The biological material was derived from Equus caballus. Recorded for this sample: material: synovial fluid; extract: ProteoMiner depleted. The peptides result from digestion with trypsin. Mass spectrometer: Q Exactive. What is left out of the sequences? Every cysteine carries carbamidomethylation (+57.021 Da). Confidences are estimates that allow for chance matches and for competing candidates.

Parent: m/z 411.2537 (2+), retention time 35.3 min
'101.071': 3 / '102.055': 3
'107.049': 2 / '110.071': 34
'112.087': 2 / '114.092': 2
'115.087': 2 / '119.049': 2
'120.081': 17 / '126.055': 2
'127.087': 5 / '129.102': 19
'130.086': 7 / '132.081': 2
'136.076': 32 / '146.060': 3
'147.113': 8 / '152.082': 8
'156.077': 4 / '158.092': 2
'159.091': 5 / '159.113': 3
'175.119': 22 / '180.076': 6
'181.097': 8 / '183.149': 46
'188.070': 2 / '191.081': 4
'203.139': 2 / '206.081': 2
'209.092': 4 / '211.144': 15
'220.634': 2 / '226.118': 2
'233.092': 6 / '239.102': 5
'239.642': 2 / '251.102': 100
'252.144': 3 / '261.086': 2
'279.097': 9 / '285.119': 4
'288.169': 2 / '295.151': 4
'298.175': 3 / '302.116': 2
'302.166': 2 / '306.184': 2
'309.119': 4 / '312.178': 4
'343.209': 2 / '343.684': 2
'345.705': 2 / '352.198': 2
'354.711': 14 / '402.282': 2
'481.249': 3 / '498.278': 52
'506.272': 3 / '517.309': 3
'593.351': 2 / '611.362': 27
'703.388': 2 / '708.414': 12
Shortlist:
#1 LPISVHR | 0.98
Modified residues: none | Molecular formula: C37H64N12O9 | Mass error: +1.1 ppm | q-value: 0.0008 | Protein: C4a anaphylatoxin (LOC100059239, A0A9L0R7H5) | Protein positions: 839-845 | Neutral mass: 820.493 Da | Order not shown by the fragments: S4-V5
Fragment matches:
  110.071 immonium H
  112.087 immonium R-NH3
  158.092 y1-NH3
  175.119 y1
  183.149 a2
  211.144 b2
  295.151 y2-NH3
  298.175 internal PIS
  306.184 y5++
  312.178 y2
  345.705 y6-H2O++
  354.711 y6++
  481.249 y4-NH3
  498.278 y4
  593.351 y5-H2O
  611.362 y5
  708.414 y6